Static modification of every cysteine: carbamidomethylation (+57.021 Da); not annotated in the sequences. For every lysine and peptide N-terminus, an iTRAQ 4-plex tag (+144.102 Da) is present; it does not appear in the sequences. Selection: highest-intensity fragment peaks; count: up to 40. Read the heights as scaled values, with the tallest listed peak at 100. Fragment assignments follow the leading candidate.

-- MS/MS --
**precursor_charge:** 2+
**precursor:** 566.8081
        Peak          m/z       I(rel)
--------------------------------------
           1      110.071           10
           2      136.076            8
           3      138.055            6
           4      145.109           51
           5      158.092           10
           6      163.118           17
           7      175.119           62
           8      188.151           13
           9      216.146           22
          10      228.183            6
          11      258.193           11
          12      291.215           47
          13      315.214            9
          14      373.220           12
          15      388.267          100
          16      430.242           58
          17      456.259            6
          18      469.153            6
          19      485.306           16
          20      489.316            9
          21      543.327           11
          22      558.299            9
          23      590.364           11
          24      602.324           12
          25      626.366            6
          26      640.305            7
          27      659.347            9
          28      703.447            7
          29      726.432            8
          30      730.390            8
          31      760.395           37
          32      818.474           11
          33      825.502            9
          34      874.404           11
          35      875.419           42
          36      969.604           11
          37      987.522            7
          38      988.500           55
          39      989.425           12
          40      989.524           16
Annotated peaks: 175.119 is y1 +R, 659.347 is y5, 760.395 is y6 +T, 875.419 is y7 +D, 258.193 is b1 +I, 373.220 is b2 +D, 602.324 is b4 +TQ, 730.390 is b5 +Q, 158.092 is y1-NH3, 456.259 is b3-H2O, 558.299 is parent-NH3++, 145.109 is whole tag
Assignment: IDTQQLDR
Confidence: almost certain, 99%
Molecular formula: C44[13C]3H81N14[15N]O17
Share of listed intensity explained: 35%
Bond coverage: 6 of 7
Protein: Pericentriolar material 1 protein (Pcm1, Q9R0L6)
Protein's organism: Mus musculus
Precursor neutral mass: 1131.602 Da

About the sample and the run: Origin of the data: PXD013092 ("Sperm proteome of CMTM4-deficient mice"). Material from Mus musculus was analysed. Sample details: material: sperm; itraq mix: Cmtm4 knockout and wild type. Cleavage enzyme: trypsin. For these measurements the instrument was Q Exactive.